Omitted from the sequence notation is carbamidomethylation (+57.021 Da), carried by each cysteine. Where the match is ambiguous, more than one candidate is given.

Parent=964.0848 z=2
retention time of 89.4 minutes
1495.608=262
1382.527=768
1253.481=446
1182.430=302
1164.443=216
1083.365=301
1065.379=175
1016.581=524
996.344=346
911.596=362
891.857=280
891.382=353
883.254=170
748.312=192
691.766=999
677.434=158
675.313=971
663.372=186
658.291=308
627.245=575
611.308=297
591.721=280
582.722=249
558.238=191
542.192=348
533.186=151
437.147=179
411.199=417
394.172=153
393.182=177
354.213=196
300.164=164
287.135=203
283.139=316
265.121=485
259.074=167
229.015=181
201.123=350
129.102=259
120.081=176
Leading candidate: KSLVTVLGIPQKPIITGY
Probability correct: 0.60
Also possible: n/a
Interpreted peaks: 663.372: y6, 911.596: b9, 1016.581: y9

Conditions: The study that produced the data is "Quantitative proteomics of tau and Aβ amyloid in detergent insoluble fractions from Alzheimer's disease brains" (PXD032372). This sample is of Homo sapiens origin. Recorded for this sample: material: frontal cortex; clinical group: Alzheimer's disease. For digestion, Lys-N was used. Acquired on Orbitrap Eclipse with HCD.